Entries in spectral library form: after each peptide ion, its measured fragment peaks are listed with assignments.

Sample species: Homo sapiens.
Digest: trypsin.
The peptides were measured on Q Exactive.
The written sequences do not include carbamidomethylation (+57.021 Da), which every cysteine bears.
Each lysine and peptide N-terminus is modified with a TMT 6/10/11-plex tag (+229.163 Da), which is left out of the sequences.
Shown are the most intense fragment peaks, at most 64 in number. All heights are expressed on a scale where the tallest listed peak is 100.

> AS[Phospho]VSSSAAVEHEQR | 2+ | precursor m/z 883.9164
110.071	30	H immonium
112.086	5	R-NH3 immonium
115.086	8	?
158.092	10	y(1)-NH3
158.136	7	?
167.081	8	?
175.119	44	y(1)
175.156	6	?
176.159	18	?
188.159	16	?
195.736	6	?
221.103	6	?
230.170	100	intact tag
240.097	7	?
248.180	10	?
249.097	6	internal EH-H2O
267.108	18	internal EH
273.211	34	a(1)
285.167	6	y(2)-H2O
286.150	10	y(2)-NH3
287.191	9	?
301.207	25	b(1)
303.177	36	y(2)
360.244	8	?
366.177	6	internal VEH
370.227	47	b(2)-H3PO4
372.281	7	?
378.140	5	internal EHE-H2O
388.238	14	?
395.166	6	internal HEQ
396.152	6	internal EHE
400.275	11	?
412.191	6	?
441.302	20	?
459.312	5	?
469.297	14	b(3)-H3PO4
525.300	17	?
552.251	8	y(4)-NH3
556.329	7	b(4)-H3PO4
557.799	6	?
569.278	41	y(4)
574.332	6	?
636.299	5	b(4)-H2O
651.288	6	?
698.320	10	y(5)
730.394	6	b(6)-H3PO4
801.430	9	b(7)-H3PO4
819.439	8	?
834.926	52	precursor-H3PO4 2+
843.927	25	?
868.424	7	y(7)
872.467	13	b(8)-H3PO4
971.532	10	b(9)-H3PO4
1026.497	6	y(9)
1100.577	21	b(10)-H3PO4
1113.525	10	y(10)
1118.582	11	?
1200.557	17	y(11)
1299.629	11	y(12)
1368.651	16	y(13)-H3PO4
1493.702	15	?
1510.721	14	?
1511.723	30	?
1529.726	7	?
Confidence in the match: almost certain

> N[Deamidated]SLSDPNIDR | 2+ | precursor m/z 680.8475
110.071	2	?
112.087	5	R-NH3 immonium
115.086	4	?
116.071	5	?
120.080	2	?
157.108	2	y(1)-H2O
158.092	8	y(1)-NH3
167.081	3	?
170.081	7	?
175.119	51	y(1)
176.159	5	?
184.108	3	internal PN-CO
188.159	9	?
198.076	11	?
200.139	4	?
212.103	27	internal PN
213.086	2	internal DP
215.102	4	?
216.097	2	?
230.170	35	intact tag
247.196	2	?
248.181	15	?
259.196	3	?
273.119	6	y(2)-NH3
273.212	17	?
280.165	2	?
287.191	3	?
290.145	3	y(2)
325.186	5	internal PNI
326.133	4	?
345.197	51	b(1)
376.276	7	?
386.202	3	y(3)-NH3
404.233	3	a(2)
406.265	2	?
423.187	3	?
432.229	9	b(2)
440.214	6	internal DPNI
446.244	2	?
452.269	4	?
487.307	3	?
500.245	4	y(4)-NH3
504.333	6	?
517.276	2	y(4)
517.318	4	a(3)
523.214	3	?
545.311	4	b(3)
554.294	2	?
580.365	5	?
596.316	2	y(5)-H2O
597.298	10	y(5)-NH3
603.401	5	?
604.349	2	a(4)
614.325	100	y(5)
632.344	6	b(4)
675.388	4	?
729.361	4	?
732.443	3	?
747.371	40	b(5)
803.480	4	?
860.507	2	?
958.467	4	b(7)
1016.499	8	y(9)
1203.568	2	?
Confidence in the match: almost certain